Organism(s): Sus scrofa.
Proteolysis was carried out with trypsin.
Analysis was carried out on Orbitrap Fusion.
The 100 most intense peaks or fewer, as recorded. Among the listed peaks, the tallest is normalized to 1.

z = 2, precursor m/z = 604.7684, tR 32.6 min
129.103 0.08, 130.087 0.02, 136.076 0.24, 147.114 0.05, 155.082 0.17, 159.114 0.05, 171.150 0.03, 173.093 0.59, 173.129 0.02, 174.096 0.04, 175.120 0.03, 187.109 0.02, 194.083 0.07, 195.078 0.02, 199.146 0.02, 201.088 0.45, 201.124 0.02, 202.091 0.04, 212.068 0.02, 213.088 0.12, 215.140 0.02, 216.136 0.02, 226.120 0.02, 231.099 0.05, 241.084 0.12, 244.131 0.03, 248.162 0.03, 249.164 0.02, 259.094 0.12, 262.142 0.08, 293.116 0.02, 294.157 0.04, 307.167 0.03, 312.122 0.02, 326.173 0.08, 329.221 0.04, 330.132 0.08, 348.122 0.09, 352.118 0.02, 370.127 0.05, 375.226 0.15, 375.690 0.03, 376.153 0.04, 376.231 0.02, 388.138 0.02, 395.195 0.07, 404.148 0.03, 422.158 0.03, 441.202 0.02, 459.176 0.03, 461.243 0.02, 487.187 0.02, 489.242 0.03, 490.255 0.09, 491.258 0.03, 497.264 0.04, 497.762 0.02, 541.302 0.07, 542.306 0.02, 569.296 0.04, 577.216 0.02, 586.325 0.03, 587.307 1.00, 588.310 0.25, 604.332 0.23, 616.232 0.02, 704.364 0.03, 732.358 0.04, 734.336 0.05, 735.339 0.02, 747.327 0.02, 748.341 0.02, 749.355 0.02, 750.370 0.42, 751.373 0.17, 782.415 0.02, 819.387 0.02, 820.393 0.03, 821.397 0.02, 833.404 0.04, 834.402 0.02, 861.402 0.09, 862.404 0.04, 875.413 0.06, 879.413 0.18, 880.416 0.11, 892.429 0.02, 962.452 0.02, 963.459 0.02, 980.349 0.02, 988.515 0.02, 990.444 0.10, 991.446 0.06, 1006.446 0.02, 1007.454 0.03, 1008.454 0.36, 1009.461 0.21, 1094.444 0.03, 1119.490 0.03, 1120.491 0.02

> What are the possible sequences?
AEEEYPDLS(+27.99)K, strong, 90%

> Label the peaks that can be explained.
587.31 y(5), 173.09 a(2), 201.09 b(2), 750.37 y(6), 1008.45 y(8), 588.31 y(5) isotope, 136.08 imm. Y, 1009.46 y(8) isotope, 879.41 y(7), 751.37 y(6) isotope, 375.23 y(3), 259.09 internal EE, 213.09 internal PD, 241.08 internal EE-H2O, 880.42 y(7) isotope, 990.44 y(8)-H2O, 861.40 y(7)-H2O, 490.26 y(4), 326.17 internal PDL, 129.10 y(1)-H2O, 330.13 b(3), 262.14 y(2), 991.45 y(8)-H2O isotope, 231.10 internal EE-CO, 370.13 internal EEE-H2O, 147.11 y(1), 862.40 y(7)-H2O isotope, 294.16 y(5)++, 569.30 y(5)-H2O, 174.10 a(2) isotope, 376.15 internal YPD, 202.09 b(2) isotope, 732.36 y(6)-H2O, 459.18 b(4), 375.69 y(6)++, 422.16 internal EEY, 491.26 y(4) isotope, 244.13 y(2)-H2O, 1119.49 y(9)-H2O, 404.15 internal EEY-H2O, 1120.49 y(9)-H2O isotope, 130.09 y(1)-NH3, 388.14 internal EEE, 376.23 y(3) isotope, 293.12 internal EY, 312.12 b(3)-H2O, 441.20 internal PDLS(+27.99)

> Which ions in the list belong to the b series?
b2, b3 and b4.

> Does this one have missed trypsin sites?
Missed cleavages: none.

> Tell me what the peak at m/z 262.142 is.
At m/z 262.142: y(2), corresponding to the last 2 residues (SK), charge 1+.

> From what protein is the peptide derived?
Creatine kinase M-type (CKM, Q5XLD3), residues 16 to 25.